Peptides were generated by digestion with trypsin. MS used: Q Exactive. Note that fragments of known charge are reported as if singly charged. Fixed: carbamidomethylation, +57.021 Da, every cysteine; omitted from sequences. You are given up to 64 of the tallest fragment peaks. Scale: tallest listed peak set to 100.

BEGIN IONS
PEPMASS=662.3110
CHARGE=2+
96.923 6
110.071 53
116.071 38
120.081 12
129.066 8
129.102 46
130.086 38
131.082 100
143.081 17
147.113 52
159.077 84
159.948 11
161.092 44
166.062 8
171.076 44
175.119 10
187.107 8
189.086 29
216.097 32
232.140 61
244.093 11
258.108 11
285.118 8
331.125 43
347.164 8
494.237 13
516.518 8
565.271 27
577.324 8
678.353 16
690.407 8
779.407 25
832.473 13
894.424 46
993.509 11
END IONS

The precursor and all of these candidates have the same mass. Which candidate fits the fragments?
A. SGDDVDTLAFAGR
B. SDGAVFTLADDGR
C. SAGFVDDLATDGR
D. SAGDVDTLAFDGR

The answer is D.

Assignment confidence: very strong, 99%
Peak labels: 131.082 -> a2+, 159.077 -> b2+, 232.140 -> y2+, 894.424 -> y8+, 331.125 -> b4+, 216.097 -> b3+, 565.271 -> y5+, 779.407 -> y7+, 678.353 -> y6+, 494.237 -> y4+, 120.081 -> immonium F, 993.509 -> y9+, 244.093 -> int(AGD), 175.119 -> y1+, 129.066 -> int(AG), 347.164 -> y3+